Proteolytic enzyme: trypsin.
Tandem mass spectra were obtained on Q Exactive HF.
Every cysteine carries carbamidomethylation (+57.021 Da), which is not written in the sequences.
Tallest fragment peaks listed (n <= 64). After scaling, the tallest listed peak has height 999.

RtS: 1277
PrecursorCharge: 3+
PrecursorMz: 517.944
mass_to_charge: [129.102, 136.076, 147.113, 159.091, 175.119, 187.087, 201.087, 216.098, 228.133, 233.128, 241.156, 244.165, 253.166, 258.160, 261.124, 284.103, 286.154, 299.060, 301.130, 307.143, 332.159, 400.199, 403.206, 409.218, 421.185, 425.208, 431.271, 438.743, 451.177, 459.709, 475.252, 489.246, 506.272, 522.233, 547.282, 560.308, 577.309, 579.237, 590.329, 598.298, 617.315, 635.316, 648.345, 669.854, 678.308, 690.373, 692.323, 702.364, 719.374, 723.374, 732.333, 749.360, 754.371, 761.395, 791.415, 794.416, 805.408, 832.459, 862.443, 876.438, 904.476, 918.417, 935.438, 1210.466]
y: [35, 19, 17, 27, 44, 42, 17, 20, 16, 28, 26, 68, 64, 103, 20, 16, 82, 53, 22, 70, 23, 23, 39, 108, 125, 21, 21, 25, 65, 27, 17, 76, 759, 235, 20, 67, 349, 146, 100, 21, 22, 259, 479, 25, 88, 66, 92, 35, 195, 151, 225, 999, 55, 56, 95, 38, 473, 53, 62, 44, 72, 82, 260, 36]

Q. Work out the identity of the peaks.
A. 175.119: y1+ +R; 409.218: y3+ +YA; 506.272: y4+ +P; 577.309: y5+ +A; 648.345: y6+ +A; 862.443: y8+ +DV; 805.408: b7+; 403.206: b7++; 904.476: b8+ +V; 489.246: y4-NH3+; 332.159: int. APY; 136.076: imm Y

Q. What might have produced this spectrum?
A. ILKDGYDVAAPYAR
Conf.: high
Likely co-fragmented peptide: VWNLTNCK [z=2] - 147.113: y1+; 286.154: b2+; 307.143: y2+; 400.199: b3+; 421.185: y3+; 522.233: y4+; 635.316: y5+; 749.360: y6+; 935.438: y7+